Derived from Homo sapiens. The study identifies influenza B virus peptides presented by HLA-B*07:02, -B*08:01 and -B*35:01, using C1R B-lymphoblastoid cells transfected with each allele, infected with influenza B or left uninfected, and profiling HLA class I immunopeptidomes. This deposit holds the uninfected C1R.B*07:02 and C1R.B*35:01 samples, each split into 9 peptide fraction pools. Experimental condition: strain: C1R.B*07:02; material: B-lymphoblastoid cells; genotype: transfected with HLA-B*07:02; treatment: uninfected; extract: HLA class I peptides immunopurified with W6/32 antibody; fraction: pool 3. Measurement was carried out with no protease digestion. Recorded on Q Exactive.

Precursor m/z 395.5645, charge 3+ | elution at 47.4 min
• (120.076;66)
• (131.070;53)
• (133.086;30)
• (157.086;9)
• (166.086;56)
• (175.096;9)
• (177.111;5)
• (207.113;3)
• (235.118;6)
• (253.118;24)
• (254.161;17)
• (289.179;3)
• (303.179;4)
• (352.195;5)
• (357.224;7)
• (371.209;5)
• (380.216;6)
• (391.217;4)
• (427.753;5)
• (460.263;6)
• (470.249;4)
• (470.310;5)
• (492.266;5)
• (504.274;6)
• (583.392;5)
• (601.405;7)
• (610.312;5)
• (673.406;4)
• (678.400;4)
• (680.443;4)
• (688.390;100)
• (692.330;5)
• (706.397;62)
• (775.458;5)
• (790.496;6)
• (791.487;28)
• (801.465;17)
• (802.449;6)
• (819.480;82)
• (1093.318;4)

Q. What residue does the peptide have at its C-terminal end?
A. Phenylalanine, written F.

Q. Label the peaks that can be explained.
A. {"166.09": "y1 +F", "253.12": "y2 +S", "254.16": "b2 +RP", "391.22": "b3 +H", "492.27": "b4 +T", "303.18": "b5^2 +I", "706.40": "b6 +T", "819.48": "b7 +L", "688.39": "b6-H2O", "801.47": "b7-H2O", "802.45": "b7-NH3", "678.40": "a6", "791.49": "a7", "235.12": "int PH", "352.20": "int HTI"}

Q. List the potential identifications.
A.
#1 RPHTITLLSF: 0.99

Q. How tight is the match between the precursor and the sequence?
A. The calculated value is m/z 395.5644, and the resulting error is +0.3 ppm.

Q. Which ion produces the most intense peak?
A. The ion at m/z 688.390 is b6-H2O, corresponding to the first 6 residues (RPHTIT), charge 1+ after loss of water.